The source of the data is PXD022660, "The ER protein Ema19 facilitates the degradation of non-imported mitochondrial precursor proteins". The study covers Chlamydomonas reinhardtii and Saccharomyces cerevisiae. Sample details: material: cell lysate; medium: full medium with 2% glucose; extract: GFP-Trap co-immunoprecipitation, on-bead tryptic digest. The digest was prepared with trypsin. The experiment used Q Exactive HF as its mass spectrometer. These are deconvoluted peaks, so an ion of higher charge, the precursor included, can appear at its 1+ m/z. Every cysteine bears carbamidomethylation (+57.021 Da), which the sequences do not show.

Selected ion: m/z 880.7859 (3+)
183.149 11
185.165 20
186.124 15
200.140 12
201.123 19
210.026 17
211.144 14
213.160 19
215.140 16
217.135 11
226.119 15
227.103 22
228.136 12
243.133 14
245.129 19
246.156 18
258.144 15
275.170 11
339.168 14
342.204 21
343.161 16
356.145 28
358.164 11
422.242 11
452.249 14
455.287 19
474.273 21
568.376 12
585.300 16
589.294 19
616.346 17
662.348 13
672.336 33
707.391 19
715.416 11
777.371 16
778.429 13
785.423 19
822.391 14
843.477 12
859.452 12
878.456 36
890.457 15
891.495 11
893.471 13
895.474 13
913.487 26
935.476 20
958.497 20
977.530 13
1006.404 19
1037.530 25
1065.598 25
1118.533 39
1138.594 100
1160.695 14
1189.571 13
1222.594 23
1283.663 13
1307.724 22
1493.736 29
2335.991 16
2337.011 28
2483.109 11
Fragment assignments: y2 +QK (275.170), y3 +F (422.242), y4 +Y (585.300), y5 +S (672.336), y6 +L (785.423), y7 +Q (913.487), y9 +PQ (1138.594), y12 +PEE (1493.736), b2 +LV (213.160), b3 +E (342.204), b4 +L (455.287), b5 +L (568.376), y2-NH3 (258.144), y7-H2O (895.474), a2 (185.165), internal-PEE (356.145)
Call: LVELLVTSEYPEEPQQLSYFQK
Estimated confidence: 0.99
Other candidates: none in contention
Modified residues: none
Calculated monoisotopic mass: 2639.3371 Da
Precursor mass error: -0.4 ppm
Matched intensity: 33%
Observed mass: 2639.336 Da